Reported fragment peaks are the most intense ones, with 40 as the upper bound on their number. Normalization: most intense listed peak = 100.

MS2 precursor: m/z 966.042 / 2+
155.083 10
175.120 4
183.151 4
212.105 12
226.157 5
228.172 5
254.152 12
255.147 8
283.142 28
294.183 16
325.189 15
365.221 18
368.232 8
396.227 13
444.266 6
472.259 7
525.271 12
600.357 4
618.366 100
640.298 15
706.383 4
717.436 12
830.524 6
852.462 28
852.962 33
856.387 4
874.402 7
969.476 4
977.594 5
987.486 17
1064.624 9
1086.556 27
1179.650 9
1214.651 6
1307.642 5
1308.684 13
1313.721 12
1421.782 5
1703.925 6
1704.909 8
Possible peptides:
1. KVPGGALEDSFLVPGVAFK (confidence 99%)
Elemental formula: C91H143N21O25; Calculated monoisotopic mass: 1930.0564 Da; Bond coverage: 11 of 18; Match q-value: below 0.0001; Precursor neutral mass: 1930.069 Da; Residues whose order the peaks leave open: K1-V2, P3-A6, P14-V16, F18-K19
Assigned peaks:
155.083 10 int PG
175.120 4 ?
183.151 4 ?
212.105 12 int PGG
226.157 5 ?
228.172 5 b2
254.152 12 int VPG
255.147 8 ?
283.142 28 int PGGA
294.183 16 y2
325.189 15 int PGVA
365.221 18 y3
368.232 8 ?
396.227 13 int PGGAL
444.266 6 ?
472.259 7 int PGVAF
525.271 12 int PGGALE
600.357 4 ?
618.366 100 y6
640.298 15 ?
706.383 4 ?
717.436 12 y7
830.524 6 y8
852.462 28 y17^2+
852.962 33 y17^2+ iso1
856.387 4 ?
874.402 7 ?
969.476 4 ?
977.594 5 y9
987.486 17 ?
1064.624 9 y10
1086.556 27 ?
1179.650 9 y11
1214.651 6 b12
1307.642 5 ?
1308.684 13 y12
1313.721 12 b13
1421.782 5 y13
1703.925 6 y17
1704.909 8 ?

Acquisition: The sample was obtained from Bombyx mori. Protein cleavage by trypsin. Fragmentation: HCD; instrument: Orbitrap Exploris 480.